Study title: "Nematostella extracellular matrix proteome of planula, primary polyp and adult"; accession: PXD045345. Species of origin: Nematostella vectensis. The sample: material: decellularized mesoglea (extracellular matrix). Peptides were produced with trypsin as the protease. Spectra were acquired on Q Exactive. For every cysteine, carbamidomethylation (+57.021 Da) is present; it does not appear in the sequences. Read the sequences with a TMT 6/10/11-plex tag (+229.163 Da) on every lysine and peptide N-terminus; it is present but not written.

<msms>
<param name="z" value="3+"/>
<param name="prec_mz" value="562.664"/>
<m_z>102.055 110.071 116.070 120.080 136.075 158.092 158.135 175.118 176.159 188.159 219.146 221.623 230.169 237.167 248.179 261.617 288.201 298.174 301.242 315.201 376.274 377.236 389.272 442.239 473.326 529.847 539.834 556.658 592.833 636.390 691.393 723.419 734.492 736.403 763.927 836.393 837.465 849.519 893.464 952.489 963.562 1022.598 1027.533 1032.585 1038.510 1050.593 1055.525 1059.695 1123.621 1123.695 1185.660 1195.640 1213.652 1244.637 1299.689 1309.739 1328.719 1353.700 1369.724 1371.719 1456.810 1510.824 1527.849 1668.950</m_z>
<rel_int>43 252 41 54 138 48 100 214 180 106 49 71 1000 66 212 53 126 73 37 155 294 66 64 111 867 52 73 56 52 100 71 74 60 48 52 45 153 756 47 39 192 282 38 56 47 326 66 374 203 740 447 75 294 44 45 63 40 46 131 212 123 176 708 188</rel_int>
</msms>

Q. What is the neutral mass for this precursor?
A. By the relation M = (m/z − 1.00728) × 3, M is 1684.970 Da.

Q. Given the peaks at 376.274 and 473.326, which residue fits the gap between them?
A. Taking the difference yields 97.052, in agreement with proline (P), residue mass 97.053.

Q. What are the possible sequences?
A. FKDNSYPK
Reliability: 0.99
Next best: nothing close

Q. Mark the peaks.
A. [(120.080, "Imm-F"), (136.075, "Imm-Y"), (230.169, "intact tag"), (237.167, "y2++"), (376.274, "y1+"), (377.236, "b1+"), (473.326, "y2+"), (556.658, "prec-H2O+++"), (636.390, "y3+"), (723.419, "y4+"), (734.492, "b2+"), (837.465, "y5+"), (849.519, "b3+"), (952.489, "y6+"), (963.562, "b4+"), (1022.598, "a5+"), (1032.585, "b5-H2O+"), (1050.593, "b5+"), (1185.660, "a6+"), (1195.640, "b6-H2O+"), (1213.652, "b6+"), (1309.739, "y7+")]

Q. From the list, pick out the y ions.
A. y1, y2, y3, y4, y5, y6 and y7.

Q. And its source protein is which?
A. Major vault protein (NEMVEDRAFT_v1g238247, A7RH80), residues 352 to 359.

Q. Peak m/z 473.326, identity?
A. The peak at m/z 473.326 is y2+: the last 2 residues (PK), charge 1+.